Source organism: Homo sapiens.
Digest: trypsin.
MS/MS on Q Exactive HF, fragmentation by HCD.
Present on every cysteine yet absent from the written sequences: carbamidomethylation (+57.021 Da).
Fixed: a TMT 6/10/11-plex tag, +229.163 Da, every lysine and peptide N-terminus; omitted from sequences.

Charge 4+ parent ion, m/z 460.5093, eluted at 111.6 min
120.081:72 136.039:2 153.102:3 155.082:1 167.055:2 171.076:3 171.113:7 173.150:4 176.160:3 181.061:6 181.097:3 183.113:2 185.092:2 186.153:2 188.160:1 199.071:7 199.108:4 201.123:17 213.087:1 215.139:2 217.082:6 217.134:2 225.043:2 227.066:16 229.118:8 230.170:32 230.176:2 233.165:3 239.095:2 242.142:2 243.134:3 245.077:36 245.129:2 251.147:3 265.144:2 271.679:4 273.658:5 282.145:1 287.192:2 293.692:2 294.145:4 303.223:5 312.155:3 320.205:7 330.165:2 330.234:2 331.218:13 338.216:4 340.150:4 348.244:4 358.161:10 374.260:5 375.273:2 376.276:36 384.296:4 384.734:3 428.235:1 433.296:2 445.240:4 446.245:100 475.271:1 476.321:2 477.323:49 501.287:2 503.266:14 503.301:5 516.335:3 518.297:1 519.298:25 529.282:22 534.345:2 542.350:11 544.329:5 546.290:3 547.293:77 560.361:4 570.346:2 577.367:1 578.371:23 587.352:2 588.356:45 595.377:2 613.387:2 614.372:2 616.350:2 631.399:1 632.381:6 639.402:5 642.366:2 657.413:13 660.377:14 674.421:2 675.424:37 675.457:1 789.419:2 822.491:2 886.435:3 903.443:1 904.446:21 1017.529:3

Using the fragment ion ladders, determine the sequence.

A precursor at m/z 460.5093 with charge 4+ means a neutral mass of 1838.008 Da.

The y series goes from the C-terminus, and its starting value is water plus a proton (19.018):
y1 376.276: +357.258 = K(+229.16)
y2 477.323: +101.047 = T
y3 578.371: +101.048 = T
y4 675.424: +97.053 = P
y5 822.491: +147.067 = F
Remaining mass between the last y ion and MH+: 1016.52 = residues left unassigned

b series, reading in from the N-terminus, initial value a proton (1.007):
b1 331.218: +330.211 = T with the terminal +229.16
b2 446.245: +115.027 = D
b3 547.293: +101.048 = T
b4 660.377: +113.084 = L/I
b5 789.419: +129.042 = E
b6 904.446: +115.027 = D
b7 1017.529: +113.083 = L/I

TDTLEDLFPTTK, calculated mass 1838.008 Da, is the peptide that was matched. The mass differences alone cannot distinguish L from I.

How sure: almost certain
Interpreted peaks: 376.28 (y1 +K); 477.32 (y2 +T); 578.37 (y3 +T); 675.42 (y4 +P); 338.22 (y4++); 822.49 (y5 +F); 331.22 (b1 +T); 446.25 (b2 +D); 547.29 (b3 +T); 660.38 (b4 +L); 789.42 (b5 +E); 904.45 (b6 +D); 1017.53 (b7 +L); 560.36 (y3-H2O); 657.41 (y4-H2O); 428.24 (b2-H2O); 529.28 (b3-H2O); 642.37 (b4-H2O); 886.44 (b6-H2O); 303.22 (a1); 519.30 (a3); 632.38 (a4); 171.11 (int(PT-CO)); 181.10 (int(PT-H2O)); 199.07 (int(DT-H2O)); 199.11 (int(PT)); 201.12 (int(DL-CO)); 215.14 (int(TL)); 217.08 (int(DT)); 217.13 (int(FP-CO)); 227.07 (int(ED-H2O)); 229.12 (int(DL)); 243.13 (int(LE)); 245.08 (int(ED)); 245.13 (int(FP)); 312.16 (int(DTL-H2O)); 330.17 (int(DTL)); 340.15 (int(LED-H2O)); 358.16 (int(LED)); 120.08 (F immonium); 230.17 (intact tag)